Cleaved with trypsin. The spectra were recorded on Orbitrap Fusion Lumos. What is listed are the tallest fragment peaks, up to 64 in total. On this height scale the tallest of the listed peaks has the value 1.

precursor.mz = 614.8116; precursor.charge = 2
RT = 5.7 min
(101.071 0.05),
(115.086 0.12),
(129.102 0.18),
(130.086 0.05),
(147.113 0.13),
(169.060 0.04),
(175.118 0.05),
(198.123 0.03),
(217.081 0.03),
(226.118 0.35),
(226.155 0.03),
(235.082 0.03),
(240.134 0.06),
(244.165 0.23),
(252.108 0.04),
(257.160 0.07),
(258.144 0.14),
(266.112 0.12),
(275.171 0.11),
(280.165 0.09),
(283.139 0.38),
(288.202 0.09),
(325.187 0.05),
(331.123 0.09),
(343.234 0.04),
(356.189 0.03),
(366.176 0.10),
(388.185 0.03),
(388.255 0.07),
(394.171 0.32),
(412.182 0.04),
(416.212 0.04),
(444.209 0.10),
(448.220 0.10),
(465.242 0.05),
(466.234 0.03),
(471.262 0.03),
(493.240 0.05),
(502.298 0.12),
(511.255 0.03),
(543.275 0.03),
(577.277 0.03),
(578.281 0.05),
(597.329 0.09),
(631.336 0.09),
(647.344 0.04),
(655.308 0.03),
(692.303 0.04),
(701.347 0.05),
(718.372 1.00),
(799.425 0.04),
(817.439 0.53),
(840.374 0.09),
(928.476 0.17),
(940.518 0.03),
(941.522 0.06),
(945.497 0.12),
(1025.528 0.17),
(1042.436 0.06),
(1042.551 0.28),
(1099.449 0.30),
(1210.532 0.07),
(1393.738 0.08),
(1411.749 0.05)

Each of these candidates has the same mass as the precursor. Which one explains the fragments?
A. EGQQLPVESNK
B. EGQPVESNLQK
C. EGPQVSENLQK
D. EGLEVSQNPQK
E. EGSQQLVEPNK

Which one? C, EGPQVSENLQK. A count of matched b and y ions gives 2 for A, 9 for B, 11 for C, 5 for D and 2 for E.

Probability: 99%
Assigned peaks:
- Q immonium, 101.07
- y1-H2O, 129.10
- y1-NH3, 130.09
- y1, 147.11
- b2-H2O, 169.06
- int. PQ-CO, 198.12
- int. SE, 217.08
- int. PQ, 226.12
- y2-H2O, 257.16
- y2-NH3, 258.14
- b3-H2O, 266.11
- y2, 275.17
- int. GPQ, 283.14
- int. PQV, 325.19
- int. SEN, 331.12
- y3, 388.26
- b4-H2O, 394.17
- b4, 412.18
- int. QVSE, 444.21
- b5-H2O, 493.24
- y4, 502.30
- b5, 511.26
- y5, 631.34
- int. PQVSEN, 655.31
- y6-NH3, 701.35
- y6, 718.37
- y7-H2O, 799.43
- y7, 817.44
- y8-NH3, 928.48
- y8, 945.50
- y9-NH3, 1025.53
- y9, 1042.55